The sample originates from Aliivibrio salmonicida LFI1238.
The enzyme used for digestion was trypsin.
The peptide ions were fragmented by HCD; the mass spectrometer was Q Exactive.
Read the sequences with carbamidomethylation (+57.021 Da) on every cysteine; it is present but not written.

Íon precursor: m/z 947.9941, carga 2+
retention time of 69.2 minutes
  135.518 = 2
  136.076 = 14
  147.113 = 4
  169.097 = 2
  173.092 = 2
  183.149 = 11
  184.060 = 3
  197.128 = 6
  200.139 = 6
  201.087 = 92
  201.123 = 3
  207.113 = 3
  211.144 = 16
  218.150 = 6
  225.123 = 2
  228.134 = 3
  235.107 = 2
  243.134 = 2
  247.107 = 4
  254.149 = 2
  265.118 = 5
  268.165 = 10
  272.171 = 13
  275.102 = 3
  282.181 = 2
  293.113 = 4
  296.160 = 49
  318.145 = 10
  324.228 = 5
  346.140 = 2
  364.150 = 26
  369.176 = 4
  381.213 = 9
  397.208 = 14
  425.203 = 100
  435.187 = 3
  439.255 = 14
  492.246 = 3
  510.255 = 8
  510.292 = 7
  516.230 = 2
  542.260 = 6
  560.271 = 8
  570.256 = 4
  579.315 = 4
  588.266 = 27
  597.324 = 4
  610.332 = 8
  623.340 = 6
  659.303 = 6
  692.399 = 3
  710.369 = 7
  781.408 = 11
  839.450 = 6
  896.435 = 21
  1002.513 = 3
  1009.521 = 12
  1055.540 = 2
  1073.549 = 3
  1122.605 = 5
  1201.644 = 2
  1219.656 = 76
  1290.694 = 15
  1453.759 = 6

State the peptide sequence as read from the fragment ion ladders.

Precursor m/z = 947.9941, charge = 2+, neutral mass = 1893.974 Da.

y series, read from the C-terminus, starting from water plus a proton (19.018):
y1 147.113: +128.095 = K
y2 218.150: +71.037 = A
y3 381.213: +163.063 = Y
y4 510.255: +129.042 = E
y5 623.340: +113.085 = L/I
y6 710.369: +87.029 = S
y7 781.408: +71.039 = A
y8 896.435: +115.027 = D
y9 1009.521: +113.086 = L/I
y10 1122.605: +113.084 = L/I
y11 1219.656: +97.051 = P
y12 1290.694: +71.038 = A
y13 1453.759: +163.065 = Y
From the final y ion to the whole peptide (MH+): 441.22 = an open gap

What the steps support is <gap 441.22>YAPLLDASLEYAK; they leave the rest open. Leu and Ile weigh the same, so both are written L.

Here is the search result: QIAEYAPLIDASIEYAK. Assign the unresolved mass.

Gap 441.22 -> QIAE (441.222)
Total: 1893.972 Da calculated, 1893.974 Da from the precursor.

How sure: near certain
Peak annotations: {"b4-NH3": 425.203, "internal-AE": 201.087, "y11": 1219.656, "b3-NH3": 296.160, "b5-NH3": 588.266, "internal-AEY": 364.150, "y8": 896.435, "internal-PL": 211.144, "y12": 1290.694, "internal-PLID": 439.255, "immonium Y": 136.076, "y9": 1009.521, "internal-PL-CO": 183.149, "y7": 781.408, "y3": 381.213, "y4": 510.255, "y11++": 610.332, "internal-PLIDA": 510.292, "y6": 710.369, "y2": 218.150, "b6-NH3": 659.303, "y5": 623.340, "y2-H2O": 200.139, "y13": 1453.759, "internal-PLI": 324.228, "internal-EY-CO": 265.118, "y10": 1122.605, "internal-EY": 293.113, "y1": 147.113, "internal-PLIDAS": 597.324, "internal-AEYA": 435.187, "internal-EY-H2O": 275.102, "y2-NH3": 201.123, "y4-H2O": 492.246, "internal-YA-CO": 207.113, "b2-NH3": 225.123, "internal-YA": 235.107, "internal-APL": 282.181, "y11-H2O": 1201.644, "internal-AEY-H2O": 346.140, "internal-AP": 169.097, "internal-AE-CO": 173.092, "internal-IE": 243.134}